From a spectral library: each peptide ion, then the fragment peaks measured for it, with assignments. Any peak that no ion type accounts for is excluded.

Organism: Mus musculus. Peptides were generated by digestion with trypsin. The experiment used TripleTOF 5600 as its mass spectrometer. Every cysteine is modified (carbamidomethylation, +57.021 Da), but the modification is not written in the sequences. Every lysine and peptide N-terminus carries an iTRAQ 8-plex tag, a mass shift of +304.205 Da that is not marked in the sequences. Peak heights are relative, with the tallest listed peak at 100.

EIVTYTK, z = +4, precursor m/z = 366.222
> 434.251(100) <b1>
> 136.075(46) <Imm-Y>
> 547.338(37) <b2>
> 552.363(26) <y2>
> 451.314(24) <y1>
> 646.402(7) <b3>
> 519.344(5) <a2>
Assignment confidence: 98%

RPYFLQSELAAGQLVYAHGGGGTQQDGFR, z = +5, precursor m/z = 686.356
> 1325.721(100) <b8>
> 1079.474(66) <y11>
> 110.070(59) <Imm-H>
> 555.325(59) <b6++>
> 379.201(50) <y3>
> 1307.710(47) <b8-H2O>
> 1022.476(43) <y10>
> 981.586(39) <b5>
> 1287.566(38) <y13>
> 1196.675(36) <b7>
> 851.463(34) <b4-NH3>
> 175.117(33) <y1>
> 461.309(26) <b1>
> 1216.565(24) <y12>
> 719.900(23) <b9++>
> 622.299(21) <y5>
> 1450.660(20) <y14>
Assignment confidence: 99%

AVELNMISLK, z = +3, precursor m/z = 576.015
> 831.489(100) <b5>
> 376.247(92) <b1>
> 604.360(91) <b3>
> 451.317(71) <y1>
> 651.430(63) <y3>
> 717.447(41) <b4>
> 475.317(40) <b2>
> 564.402(19) <y2>
> 764.519(13) <y4>
> 447.322(12) <a2>
> 104.052(9) <Imm-M>
> 803.495(9) <a5>
> 348.253(7) <a1>
> 228.134(6) <int LN>
> 1144.639(5) <b8-H2O>
> 962.528(4) <b6>
Assignment confidence: 99%

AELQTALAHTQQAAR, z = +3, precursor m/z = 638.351
> 505.286(100) <b2>
> 674.358(80) <y6>
> 882.453(67) <y8>
> 811.411(66) <y7>
> 376.246(54) <b1>
> 110.071(53) <Imm-H>
> 618.371(49) <b3>
> 746.426(34) <b4>
> 995.528(27) <y9>
> 918.511(27) <b6>
> 829.471(25) <b5-H2O>
> 573.308(23) <y5>
> 1066.572(21) <y10>
> 847.481(19) <b5>
> 1167.625(17) <y11>
> 209.103(16) <int AH>
> 175.119(16) <y1>
> 445.249(10) <y4>
> 397.208(9) <y7-H2O++>
> 477.295(9) <a2>
> 590.380(9) <a3>
> 793.412(9) <y7-H2O>
> 305.208(8) <tag ion>
> 1031.615(8) <b7>
> 1102.629(8) <b8>
> 556.283(8) <y5-NH3>
> 158.094(8) <y1-NH3>
> 428.233(7) <y4-NH3>
> 794.398(7) <y7-NH3>
> 900.509(7) <b6-H2O>
> 632.348(6) <precursor-H2O+++>
> 657.338(6) <y6-NH3>
> 242.149(6) <int LQ>
> 864.451(6) <y8-H2O>
Assignment confidence: 99%

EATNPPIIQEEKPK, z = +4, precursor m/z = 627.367
> 720.377(100) <b4>
> 434.250(73) <b1>
> 548.365(69) <y2>
> 505.287(37) <b2>
> 588.324(31) <b3-H2O>
> 702.365(25) <b4-H2O>
> 183.146(22) <int PI-CO>
> 606.334(18) <b3>
> 211.142(16) <int PI>
> 305.208(15) <tag ion>
> 308.196(13) <int PPI>
> 451.312(12) <y1>
> 1690.030(10) <y9>
> 1479.887(9) <y7>
> 692.383(9) <a4>
> 1349.781(8) <y6-NH3>
> 1366.808(7) <y6>
> 406.253(7) <a1>
> 530.356(6) <y2-H2O>
> 703.353(6) <b4-NH3>
> 1238.741(6) <y5>
> 596.363(6) <y10+++>
> 1027.579(5) <b7>
> 477.292(5) <a2>
> 562.347(5) <int EK>
> 578.338(4) <a3>
> 421.279(4) <int PPII>
> 195.110(4) <int PP>
> 1787.082(4) <y10>
> 242.147(4) <int IQ>
> 324.226(4) <int PII>
> 1109.704(4) <y4>
> 258.107(4) <int QE>
Assignment confidence: 99%